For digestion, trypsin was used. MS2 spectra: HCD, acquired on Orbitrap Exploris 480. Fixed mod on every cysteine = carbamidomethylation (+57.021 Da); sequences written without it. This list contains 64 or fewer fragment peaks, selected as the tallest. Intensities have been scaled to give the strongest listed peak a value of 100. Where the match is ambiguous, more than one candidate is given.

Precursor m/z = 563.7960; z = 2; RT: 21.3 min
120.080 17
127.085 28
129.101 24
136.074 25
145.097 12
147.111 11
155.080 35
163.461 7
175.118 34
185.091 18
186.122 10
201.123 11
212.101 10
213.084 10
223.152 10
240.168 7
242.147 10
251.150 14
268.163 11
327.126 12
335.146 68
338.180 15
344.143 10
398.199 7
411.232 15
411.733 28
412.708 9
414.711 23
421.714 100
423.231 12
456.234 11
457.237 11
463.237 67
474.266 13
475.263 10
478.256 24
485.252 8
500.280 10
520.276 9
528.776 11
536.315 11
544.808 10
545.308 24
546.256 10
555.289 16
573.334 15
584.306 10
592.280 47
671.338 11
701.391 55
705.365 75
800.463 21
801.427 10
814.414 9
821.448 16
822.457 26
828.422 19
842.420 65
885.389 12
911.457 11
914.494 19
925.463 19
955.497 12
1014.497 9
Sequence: DPNVQVVAER
Probability correct: 0.99
Molecular formula: C47H79N15O17
Monoisotopic mass: 1125.5778 Da
Error: -0.3 ppm
Explained intensity: 17%
Bond coverage: 6 of 9
Annotated peaks: 175.118 (y1) | 185.091 (a2) | 213.084 (b2) | 327.126 (b3) | 457.237 (y4-NH3) | 474.266 (y4) | 555.289 (prec-NH3++) | 573.334 (y5) | 701.391 (y6) | 800.463 (y7) | 914.494 (y8)